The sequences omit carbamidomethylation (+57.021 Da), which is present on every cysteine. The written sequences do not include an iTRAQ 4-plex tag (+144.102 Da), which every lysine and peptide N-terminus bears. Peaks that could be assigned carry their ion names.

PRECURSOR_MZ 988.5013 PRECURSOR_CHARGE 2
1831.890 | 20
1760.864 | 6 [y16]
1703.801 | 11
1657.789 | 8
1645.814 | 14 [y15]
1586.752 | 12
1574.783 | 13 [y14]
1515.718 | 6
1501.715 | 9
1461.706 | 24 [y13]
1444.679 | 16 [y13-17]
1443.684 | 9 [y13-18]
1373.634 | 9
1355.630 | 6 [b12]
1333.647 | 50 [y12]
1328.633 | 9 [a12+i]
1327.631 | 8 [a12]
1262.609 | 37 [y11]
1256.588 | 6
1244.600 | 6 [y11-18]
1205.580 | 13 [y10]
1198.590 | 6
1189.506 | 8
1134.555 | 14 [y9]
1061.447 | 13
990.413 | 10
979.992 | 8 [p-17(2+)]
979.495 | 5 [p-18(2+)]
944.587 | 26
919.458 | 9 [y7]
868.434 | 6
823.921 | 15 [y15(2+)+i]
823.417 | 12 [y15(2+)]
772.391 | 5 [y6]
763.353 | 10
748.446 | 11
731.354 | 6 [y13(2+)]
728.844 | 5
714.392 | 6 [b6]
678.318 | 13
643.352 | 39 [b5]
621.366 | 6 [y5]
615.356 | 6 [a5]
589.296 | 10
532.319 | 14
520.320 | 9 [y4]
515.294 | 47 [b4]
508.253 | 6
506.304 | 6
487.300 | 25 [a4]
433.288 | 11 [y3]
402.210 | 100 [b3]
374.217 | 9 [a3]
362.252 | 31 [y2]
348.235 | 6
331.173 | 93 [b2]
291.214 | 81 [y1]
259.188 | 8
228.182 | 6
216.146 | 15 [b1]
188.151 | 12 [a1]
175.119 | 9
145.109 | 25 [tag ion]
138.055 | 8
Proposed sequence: ADALQAGASQFETSAAK + a sodium ion in place of a proton (+21.982 Da) (site open) (strong, 90%)

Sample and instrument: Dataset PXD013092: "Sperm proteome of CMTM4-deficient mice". Origin (species): Mus musculus. The sample: material: sperm; itraq mix: Cmtm4 knockout and wild type. enzyme=trypsin. MS instrument: Q Exactive.